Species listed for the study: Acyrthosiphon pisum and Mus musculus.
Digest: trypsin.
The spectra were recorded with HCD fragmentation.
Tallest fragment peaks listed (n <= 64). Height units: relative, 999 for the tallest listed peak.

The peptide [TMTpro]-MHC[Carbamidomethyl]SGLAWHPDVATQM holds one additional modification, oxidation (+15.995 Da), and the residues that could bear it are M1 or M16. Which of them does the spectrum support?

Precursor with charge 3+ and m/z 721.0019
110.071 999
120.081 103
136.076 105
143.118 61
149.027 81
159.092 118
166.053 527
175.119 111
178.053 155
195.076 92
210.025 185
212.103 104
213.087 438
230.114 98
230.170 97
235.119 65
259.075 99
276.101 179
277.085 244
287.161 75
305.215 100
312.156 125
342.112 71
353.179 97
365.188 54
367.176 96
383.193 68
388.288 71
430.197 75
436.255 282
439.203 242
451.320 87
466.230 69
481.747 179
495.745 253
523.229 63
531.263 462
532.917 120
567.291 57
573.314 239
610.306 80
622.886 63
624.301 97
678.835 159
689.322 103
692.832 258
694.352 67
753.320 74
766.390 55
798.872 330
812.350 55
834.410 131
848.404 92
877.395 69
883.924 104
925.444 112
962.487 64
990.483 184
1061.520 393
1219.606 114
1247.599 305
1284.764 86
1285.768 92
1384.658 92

The modified site is M16, giving [TMTpro]-MHC[Carbamidomethyl]SGLAWHPDVATQM[Oxidation]. M16, not M1, is consistent with y1 at 166.053, b11 2+ at 798.872 and b7 at 1061.520.

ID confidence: almost certain
What each peak is: y1 = 166.053; b1 = 436.255; b2 = 573.314; b2 2+ = 287.161; b3 2+ = 367.176; b5 = 877.395; b5 2+ = 439.203; b6 = 990.483; b6 2+ = 495.745; b7 = 1061.520; b7 2+ = 531.263; b8 = 1247.599; b8 2+ = 624.301; b9 = 1384.658; b9 2+ = 692.832; b11 2+ = 798.872; b12 2+ = 848.404; b13 2+ = 883.924; y2-CH4SO = 230.114; y2-H2O = 276.101; y2-NH3 = 277.085; b5-H2O 2+ = 430.197; b14-H2O 2+ = 925.444; a6 = 962.487; a8 = 1219.606; internal PD = 213.087; internal HP = 235.119; internal PDV = 312.156; internal PDVA = 383.193; immonium H = 110.071; immonium W = 159.092; tag ion = 305.215